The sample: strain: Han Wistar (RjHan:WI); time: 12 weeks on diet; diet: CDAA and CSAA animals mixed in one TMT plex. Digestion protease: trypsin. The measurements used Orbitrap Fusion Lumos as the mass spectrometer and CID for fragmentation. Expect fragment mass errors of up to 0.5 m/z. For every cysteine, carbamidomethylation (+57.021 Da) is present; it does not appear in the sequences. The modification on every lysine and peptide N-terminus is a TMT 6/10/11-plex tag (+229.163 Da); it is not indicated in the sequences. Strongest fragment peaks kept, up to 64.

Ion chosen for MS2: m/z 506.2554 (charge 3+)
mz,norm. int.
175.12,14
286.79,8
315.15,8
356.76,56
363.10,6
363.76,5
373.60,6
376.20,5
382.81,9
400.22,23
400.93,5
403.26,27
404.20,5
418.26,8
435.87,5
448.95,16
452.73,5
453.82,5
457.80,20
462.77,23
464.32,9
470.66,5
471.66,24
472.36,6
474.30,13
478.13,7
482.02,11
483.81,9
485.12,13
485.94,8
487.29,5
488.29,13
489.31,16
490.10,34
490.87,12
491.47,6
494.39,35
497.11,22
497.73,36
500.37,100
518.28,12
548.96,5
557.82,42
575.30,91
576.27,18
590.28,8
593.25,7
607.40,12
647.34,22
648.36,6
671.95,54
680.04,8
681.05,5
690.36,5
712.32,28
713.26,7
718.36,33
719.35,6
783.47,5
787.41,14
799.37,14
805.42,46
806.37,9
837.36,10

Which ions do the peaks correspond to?
y1 (175.12); y6(2+) (356.76); y7(2+) or b2-18 (400.22); y3 (403.26); y3 13C (404.20); b2 (418.26); y8(2+) (435.87); b8-18(2+) (462.77); y9(2+) (464.32); b8(2+) (471.66); b3 (489.31); y4 (518.28); b10(2+) (557.82); y5 (575.30); y5 13C (576.27); b4 (590.28); b11(2+) (607.40); b5 (647.34); b5 13C (648.36); b12(2+) (671.95); y6 (712.32); y6 13C (713.26); b6 (718.36); b6 13C (719.35); b7-18 (787.41); y7 (799.37); b7 (805.42); b7 13C (806.37)

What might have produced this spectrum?
1. STATGASHGDVER (secure)

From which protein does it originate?
Galectin-3-binding protein (Lgals3bp, O70513), residues 329 to 341.

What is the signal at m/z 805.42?
The ion observed at m/z 805.42 is b7. It represents the first 7 residues (STATGAS), charge 1+.

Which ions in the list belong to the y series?
y1, y3, y4, y5, y6, y7, y8 and y9.

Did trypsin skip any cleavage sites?
None were missed.